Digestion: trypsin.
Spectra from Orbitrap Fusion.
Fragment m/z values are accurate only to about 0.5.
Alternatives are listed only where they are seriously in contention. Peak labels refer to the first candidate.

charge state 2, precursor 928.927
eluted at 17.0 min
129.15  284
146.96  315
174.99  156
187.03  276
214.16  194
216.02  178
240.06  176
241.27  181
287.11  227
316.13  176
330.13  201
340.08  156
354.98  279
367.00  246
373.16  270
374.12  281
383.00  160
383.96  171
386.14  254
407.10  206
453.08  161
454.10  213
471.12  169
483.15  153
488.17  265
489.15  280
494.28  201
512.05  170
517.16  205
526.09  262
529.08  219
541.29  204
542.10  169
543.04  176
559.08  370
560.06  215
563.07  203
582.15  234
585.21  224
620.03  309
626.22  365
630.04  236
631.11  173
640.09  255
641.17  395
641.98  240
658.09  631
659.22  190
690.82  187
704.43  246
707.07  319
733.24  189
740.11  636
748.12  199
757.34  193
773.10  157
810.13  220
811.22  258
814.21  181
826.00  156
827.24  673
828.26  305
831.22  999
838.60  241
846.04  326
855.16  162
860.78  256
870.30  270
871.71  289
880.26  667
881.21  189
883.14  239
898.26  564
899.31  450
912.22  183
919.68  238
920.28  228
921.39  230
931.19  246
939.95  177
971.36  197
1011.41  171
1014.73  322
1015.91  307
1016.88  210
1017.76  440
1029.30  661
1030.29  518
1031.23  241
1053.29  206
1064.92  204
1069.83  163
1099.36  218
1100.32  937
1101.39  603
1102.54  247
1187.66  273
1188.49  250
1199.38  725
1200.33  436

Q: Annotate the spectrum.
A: 146.96 (y1), 187.03 (b2), 374.12 (y4), 471.12 (y5-18), 489.15 (y5), 559.08 (b5), 626.22 (y6), 630.04 (a6), 640.09 (b6-18), 658.09 (b6), 659.22 (b6 isotope), 740.11 (b7-17 or y8), 810.13 (b8-18 or y9-17), 811.22 (b8-17), 827.24 (y9), 898.26 (y10), 919.68 (parent-18^2), 1029.30 (y11), 1099.36 (b11-18), 1100.32 (y12), 1101.39 (y12 isotope), 1199.38 (y13), 1200.33 (y13 isotope)

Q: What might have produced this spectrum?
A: ADEENVVAMASGGHDGAVK (confidence 0.99)

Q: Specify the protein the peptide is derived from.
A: SD09427p (U4-U6-60K, Q9VVI0, Drosophila melanogaster), residues 317 to 335.

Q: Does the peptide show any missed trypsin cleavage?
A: There are none.

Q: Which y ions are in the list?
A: y1, y4, y5, y6, y9, y10, y11, y12 and y13.